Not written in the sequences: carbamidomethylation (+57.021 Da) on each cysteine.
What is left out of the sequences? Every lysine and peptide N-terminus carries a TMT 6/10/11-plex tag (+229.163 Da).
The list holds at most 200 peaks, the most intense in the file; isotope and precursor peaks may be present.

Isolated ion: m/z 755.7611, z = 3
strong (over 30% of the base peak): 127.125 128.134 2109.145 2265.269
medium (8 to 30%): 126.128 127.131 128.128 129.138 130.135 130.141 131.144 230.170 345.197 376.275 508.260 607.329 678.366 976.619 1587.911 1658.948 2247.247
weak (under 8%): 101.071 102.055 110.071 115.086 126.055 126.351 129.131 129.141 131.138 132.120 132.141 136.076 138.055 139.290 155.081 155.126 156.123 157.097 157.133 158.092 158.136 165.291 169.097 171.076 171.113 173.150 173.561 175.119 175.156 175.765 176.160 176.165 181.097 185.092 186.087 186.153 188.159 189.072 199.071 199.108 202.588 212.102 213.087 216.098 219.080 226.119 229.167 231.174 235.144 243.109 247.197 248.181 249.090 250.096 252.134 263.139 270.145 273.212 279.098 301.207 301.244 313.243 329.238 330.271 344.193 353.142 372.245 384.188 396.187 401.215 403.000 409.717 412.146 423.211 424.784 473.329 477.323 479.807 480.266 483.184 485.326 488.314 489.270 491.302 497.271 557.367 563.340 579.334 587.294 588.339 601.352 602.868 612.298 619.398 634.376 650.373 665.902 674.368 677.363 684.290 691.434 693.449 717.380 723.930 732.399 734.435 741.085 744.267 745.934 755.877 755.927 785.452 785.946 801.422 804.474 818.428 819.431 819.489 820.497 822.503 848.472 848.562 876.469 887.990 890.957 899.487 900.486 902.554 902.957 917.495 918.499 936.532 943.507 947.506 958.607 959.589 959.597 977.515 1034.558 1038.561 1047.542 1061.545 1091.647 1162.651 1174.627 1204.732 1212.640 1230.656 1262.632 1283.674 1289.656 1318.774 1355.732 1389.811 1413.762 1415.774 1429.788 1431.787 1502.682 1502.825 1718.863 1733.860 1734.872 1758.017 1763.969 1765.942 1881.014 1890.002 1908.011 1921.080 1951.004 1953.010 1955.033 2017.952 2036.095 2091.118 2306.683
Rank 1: DYVAPTANLDQKDK (very strong)
Modified residues: only the fixed ones
Formula: C92[13C]12H168N21[15N]3O31
Calculated monoisotopic mass: 2264.2621 Da
Error: -0.3 ppm
Share of listed intensity explained: 78%
Bond coverage: 13 of 13
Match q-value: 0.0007
Protein match: Staphylococcal nuclease domain-containing protein 1 (SND1, Q7KZF4)
Stretches of unproven order: none
Matched peaks: y1 376.275, y2 491.302, y3 848.562, y3++ 424.784, y4 976.619, y5 1091.647, y6 1204.732, y6++ 602.868, y7 1318.774, y8 1389.811, y9++ 745.934, y10 1587.911, y11 1658.948, y12 1758.017, y13 1921.080, b1 345.197, b2 508.260, b3 607.329, b4 678.366, b6 876.469, b7 947.506, b8 1061.545, b9 1174.627, b10 1289.656, b12++ 887.990, b13 1890.002, y4-H2O 958.607, y4-NH3 959.589, y4-H2O++ 479.807, y10-H2O++ 785.452, y10-NH3++ 785.946, a2 480.266, a3 579.334, a4 650.373, a6 848.472, precursor 2265.269, internal-AN-CO 158.092, internal-AP 169.097, internal-VA 171.113, internal-PT-H2O 181.097, internal-AN 186.087, internal-PT 199.108, internal-YV-CO 235.144, internal-APT-H2O 252.134, internal-YV 263.139, internal-APT 270.145, internal-PTAN 384.188, internal-PTANL 497.271, internal-DQK 601.352, internal-PTANLD 612.298, Q immonium 101.071, Y immonium 136.076, cleaved tag 230.170, reporter ion 126.128, reporter ion 127.125, reporter ion 127.131, reporter ion 128.128, reporter ion 128.134, reporter ion 129.131, reporter ion 129.138, reporter ion 129.141, reporter ion 130.135, reporter ion 130.141, reporter ion 131.138, reporter ion 131.144, reporter ion iso1 132.141, cleaved tag iso1 231.174

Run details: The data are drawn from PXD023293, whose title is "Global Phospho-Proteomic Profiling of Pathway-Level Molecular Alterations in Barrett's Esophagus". Sample species: Homo sapiens. Sample conditions: material: esophageal biopsy; multiplexed: Barrett's esophagus, paired adjacent normal and non-Barrett's control biopsies. Digestion enzyme: trypsin. MS instrument: Q Exactive HF-X. Fragment peaks have been charge-reduced to 1+ wherever their charge could be determined.